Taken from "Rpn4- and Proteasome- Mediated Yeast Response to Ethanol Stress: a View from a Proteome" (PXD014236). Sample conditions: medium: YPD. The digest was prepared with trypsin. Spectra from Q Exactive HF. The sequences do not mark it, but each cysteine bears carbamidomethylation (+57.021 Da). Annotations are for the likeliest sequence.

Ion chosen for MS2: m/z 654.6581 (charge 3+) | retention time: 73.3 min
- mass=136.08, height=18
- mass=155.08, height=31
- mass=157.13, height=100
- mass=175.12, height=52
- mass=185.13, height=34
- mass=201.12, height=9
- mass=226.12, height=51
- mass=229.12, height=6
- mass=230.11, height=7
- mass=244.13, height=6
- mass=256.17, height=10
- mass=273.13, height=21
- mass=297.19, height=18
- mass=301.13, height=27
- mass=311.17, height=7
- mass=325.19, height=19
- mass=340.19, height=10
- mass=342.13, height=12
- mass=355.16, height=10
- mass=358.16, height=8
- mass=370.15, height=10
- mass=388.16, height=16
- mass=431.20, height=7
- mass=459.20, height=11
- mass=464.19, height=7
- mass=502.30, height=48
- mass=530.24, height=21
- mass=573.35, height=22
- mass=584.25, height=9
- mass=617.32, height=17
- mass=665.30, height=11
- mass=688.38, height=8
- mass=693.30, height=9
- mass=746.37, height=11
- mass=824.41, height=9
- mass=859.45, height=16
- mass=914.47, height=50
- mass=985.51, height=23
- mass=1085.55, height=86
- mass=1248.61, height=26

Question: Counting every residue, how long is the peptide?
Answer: A total of 17 residues.

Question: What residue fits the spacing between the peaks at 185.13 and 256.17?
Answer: Taking the difference yields 71.04, in agreement with alanine (A), residue mass 71.04.

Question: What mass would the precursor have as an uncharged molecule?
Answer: The calculation (m/z − 1.00728) × 3 returns 1960.952 Da.

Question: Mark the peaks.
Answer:
136.08: imm(Y)
157.13: a_2+
175.12: y_1+
185.13: b_2+
201.12: internal DL-CO
229.12: internal DL
230.11: internal AAS
256.17: b_3+
273.13: internal YH-CO
301.13: internal YH
340.19: internal PEI
358.16: internal IED
370.15: internal SYH-H2O
388.16: internal SYH
459.20: internal ASYH
464.19: internal YHY
502.30: y_4+
584.25: internal PEIED
617.32: y_5+
746.37: y_6+
859.45: y_7+
1085.55: y_9+
1248.61: y_10+

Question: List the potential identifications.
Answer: AIAASYHYPEIEDLVDR, probability 99%

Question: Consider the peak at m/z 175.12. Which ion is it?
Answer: m/z 175.12 is labelled y_1+, which refers to the last residue (R), charge 1+.